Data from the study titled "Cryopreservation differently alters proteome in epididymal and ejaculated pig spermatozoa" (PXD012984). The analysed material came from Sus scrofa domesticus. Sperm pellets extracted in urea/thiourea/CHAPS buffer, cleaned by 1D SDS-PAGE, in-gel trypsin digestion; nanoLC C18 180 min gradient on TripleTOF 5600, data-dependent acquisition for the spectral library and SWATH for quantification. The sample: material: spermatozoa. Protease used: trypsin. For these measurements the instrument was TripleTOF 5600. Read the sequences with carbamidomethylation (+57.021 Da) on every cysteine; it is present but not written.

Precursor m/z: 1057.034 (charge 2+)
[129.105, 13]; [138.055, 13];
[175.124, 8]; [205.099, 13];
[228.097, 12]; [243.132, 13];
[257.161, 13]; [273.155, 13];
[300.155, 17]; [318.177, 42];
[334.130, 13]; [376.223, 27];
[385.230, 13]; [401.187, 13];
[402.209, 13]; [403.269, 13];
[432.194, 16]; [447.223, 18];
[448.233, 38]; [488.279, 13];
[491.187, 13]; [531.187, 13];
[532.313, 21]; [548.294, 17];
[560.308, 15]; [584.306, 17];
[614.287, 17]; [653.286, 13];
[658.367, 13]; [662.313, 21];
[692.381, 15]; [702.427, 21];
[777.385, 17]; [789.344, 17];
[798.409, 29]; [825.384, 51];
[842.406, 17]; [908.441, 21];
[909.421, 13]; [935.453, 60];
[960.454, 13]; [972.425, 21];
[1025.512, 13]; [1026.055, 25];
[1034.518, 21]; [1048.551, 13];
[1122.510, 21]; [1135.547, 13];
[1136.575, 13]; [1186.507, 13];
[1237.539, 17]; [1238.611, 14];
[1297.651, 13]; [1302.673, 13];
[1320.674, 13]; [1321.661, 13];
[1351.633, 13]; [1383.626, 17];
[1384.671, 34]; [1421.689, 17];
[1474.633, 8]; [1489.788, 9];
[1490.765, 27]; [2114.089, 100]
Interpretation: FGILEGLM[+15.9949]TTVHSYTATQK
Reliability: 90%
Mods: oxidation on M8
Calculated monoisotopic mass: 2112.0561 Da
Explained intensity: 28%
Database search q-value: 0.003
Observed mass: 2112.053 Da
Assigned peaks: 205.099: b2, 257.161: y2-18, 300.155: int LEG, 318.177: b3, 376.223: y3, 532.313: a5, 548.294: y5, 560.308: b5, 777.385: y14^2, 798.409: y7, 935.453: y8, 1034.518: y9, 1297.651: b12-18, 1384.671: b13-18